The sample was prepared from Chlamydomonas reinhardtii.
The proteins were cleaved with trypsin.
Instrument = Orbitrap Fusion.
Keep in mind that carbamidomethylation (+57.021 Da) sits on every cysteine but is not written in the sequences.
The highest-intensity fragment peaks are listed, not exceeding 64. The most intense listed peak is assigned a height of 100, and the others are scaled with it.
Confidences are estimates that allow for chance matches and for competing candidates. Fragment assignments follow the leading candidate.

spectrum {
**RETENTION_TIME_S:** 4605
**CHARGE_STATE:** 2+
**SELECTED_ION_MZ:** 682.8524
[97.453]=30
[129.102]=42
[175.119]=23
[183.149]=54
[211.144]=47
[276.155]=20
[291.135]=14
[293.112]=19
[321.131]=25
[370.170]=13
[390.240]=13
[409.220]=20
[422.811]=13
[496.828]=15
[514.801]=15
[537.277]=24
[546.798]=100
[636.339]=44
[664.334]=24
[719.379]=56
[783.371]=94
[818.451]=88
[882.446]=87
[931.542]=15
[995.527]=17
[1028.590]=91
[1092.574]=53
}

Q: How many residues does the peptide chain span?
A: A total of 12 residues.

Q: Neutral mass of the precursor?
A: 1363.690 Da, calculated as (m/z − 1.00728) × 2.

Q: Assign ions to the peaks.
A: 175.119 (y1) | 409.220 (y3) | 537.277 (y4) | 636.339 (y5) | 783.371 (y6) | 882.446 (y7) | 995.527 (y8) | 1092.574 (y9) | 546.798 (y9++) | 370.170 (b4) | 719.379 (y6-CH4SO) | 818.451 (y7-CH4SO) | 1028.590 (y9-CH4SO) | 183.149 (internal-PL-CO) | 211.144 (internal-PL)

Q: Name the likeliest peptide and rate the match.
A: ASNPLVM(ox)VQAYR
Confidence: 0.99

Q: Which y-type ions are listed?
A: y1, y3, y4, y5, y6, y7, y8 and y9.

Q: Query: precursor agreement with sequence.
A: The computed m/z is 682.8532; the error is therefore -1.2 ppm.

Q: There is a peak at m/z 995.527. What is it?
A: At m/z 995.527 the ion is y8, which denotes the last 8 residues (LVMVQAYR), charge 1+.

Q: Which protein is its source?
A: 4-hydroxy-3-methylbut-2-en-1-yl diphosphate synthase (ferredoxin), chloroplastic (HDS, Q4VKB7), residues 217 to 228 (shared; other genes: 1).